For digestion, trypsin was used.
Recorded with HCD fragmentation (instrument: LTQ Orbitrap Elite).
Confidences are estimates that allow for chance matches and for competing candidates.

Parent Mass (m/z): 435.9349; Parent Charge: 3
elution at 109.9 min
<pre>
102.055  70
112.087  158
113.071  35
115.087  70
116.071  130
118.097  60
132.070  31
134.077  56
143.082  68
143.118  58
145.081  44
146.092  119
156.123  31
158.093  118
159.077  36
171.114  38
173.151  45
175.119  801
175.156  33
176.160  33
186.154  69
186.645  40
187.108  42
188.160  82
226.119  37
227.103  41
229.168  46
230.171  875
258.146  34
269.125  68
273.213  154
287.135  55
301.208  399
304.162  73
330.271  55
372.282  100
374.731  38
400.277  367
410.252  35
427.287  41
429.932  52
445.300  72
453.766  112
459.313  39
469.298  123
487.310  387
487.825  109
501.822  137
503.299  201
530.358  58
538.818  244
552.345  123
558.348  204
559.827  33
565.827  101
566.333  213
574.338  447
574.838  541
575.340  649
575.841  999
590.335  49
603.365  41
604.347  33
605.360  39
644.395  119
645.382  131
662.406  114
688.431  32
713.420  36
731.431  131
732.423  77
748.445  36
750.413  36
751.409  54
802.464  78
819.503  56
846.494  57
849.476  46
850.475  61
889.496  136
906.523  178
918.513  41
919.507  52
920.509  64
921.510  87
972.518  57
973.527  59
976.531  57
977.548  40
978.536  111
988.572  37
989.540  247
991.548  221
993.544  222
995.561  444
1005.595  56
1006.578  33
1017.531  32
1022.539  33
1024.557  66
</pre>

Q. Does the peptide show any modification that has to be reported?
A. Yes, the peptide is modified: a TMT 6/10/11-plex tag on the N-terminus and a TMT 6/10/11-plex tag on K6.

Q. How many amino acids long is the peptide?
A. 8 residues in total.

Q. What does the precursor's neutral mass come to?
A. 1304.783 Da. Working: subtract the proton mass 1.00728 from the m/z, then multiply by 3.

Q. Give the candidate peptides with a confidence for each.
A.
#1 [TMT6plex]-AVSASK[TMT6plex]ER (prob. 99%)

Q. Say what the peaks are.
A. 230.17: cleaved tag, 175.12: y1, 574.34: int(SK[TMT6plex]E), 301.21: b1, 487.31: b3, 400.28: b2, 558.35: b4, 503.30: y7^2, 906.52: y6, 112.09: immonium R-NH3, 273.21: a1, 501.82: b6^2, 889.50: y6-NH3, 731.43: y4-NH3, 645.38: b5, 469.30: b3-H2O, 644.40: y3-NH3, 158.09: y1-NH3, 453.77: y6^2, 372.28: a2, 802.46: y5-NH3, 304.16: y2, 102.06: immonium E, 1005.60: y7, 287.14: y2-NH3, 429.93: precursor-H2O^3, 603.37: int(SASK[TMT6plex]), 459.31: a3, 374.73: y4^2, 988.57: y7-NH3, 748.45: y4, 410.25: y5^2, 258.15: int(VSA)

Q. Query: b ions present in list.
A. b1, b2, b3, b4, b5 and b6.